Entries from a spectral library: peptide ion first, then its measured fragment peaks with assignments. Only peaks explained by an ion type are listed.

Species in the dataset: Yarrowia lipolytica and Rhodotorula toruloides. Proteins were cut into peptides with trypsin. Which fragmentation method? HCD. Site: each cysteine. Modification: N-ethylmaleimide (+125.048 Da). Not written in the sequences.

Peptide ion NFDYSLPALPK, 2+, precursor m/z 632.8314
m/z 120.079 intensidad 38 imm. F
m/z 129.101 intensidad 17 y1-H2O
m/z 136.074 intensidad 71 imm. Y
m/z 147.111 intensidad 12 y1
m/z 157.133 intensidad 16 AL-CO internal
m/z 185.125 intensidad 15 AL internal
m/z 234.121 intensidad 95 a2
m/z 244.163 intensidad 65 y2
m/z 245.092 intensidad 15 b2-NH3
m/z 262.115 intensidad 44 b2
m/z 357.246 intensidad 17 y3
m/z 377.144 intensidad 34 b3
m/z 525.335 intensidad 51 y5
m/z 638.411 intensidad 16 y6
m/z 725.443 intensidad 32 y7
m/z 888.502 intensidad 50 y8
m/z 1003.529 intensidad 100 y9
ID confidence: confident, 99%

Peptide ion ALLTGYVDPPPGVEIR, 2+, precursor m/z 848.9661
m/z 136.075 intensidad 2 imm. Y
m/z 157.133 intensidad 2 a2
m/z 175.118 intensidad 1 y1
m/z 185.127 intensidad 5 b2
m/z 197.127 intensidad 1 LT-H2O internal
m/z 215.138 intensidad 2 LT internal
m/z 254.149 intensidad 1 PGV internal
m/z 288.202 intensidad 2 y2
m/z 298.212 intensidad 3 b3
m/z 322.139 intensidad 3 TGY internal
m/z 399.259 intensidad 4 b4
m/z 417.248 intensidad 1 y3
m/z 421.207 intensidad 1 TGYV internal
m/z 432.749 intensidad 3 y8^2
m/z 438.270 intensidad 2 b5-H2O
m/z 456.280 intensidad 2 b5
m/z 573.336 intensidad 1 y5
m/z 591.350 intensidad 3 a6
m/z 601.333 intensidad 3 b6-H2O
m/z 619.344 intensidad 5 b6
m/z 670.385 intensidad 3 y6
m/z 700.395 intensidad 3 b7-H2O
m/z 718.410 intensidad 3 b7
m/z 767.440 intensidad 5 y7
m/z 815.421 intensidad 1 b8-H2O
m/z 833.440 intensidad 4 b8
m/z 864.493 intensidad 100 y8
m/z 979.520 intensidad 13 y9
m/z 1078.589 intensidad 7 y10
m/z 1241.648 intensidad 4 y11
m/z 1298.668 intensidad 7 y12
m/z 1399.721 intensidad 3 y13
ID confidence: confident, 99%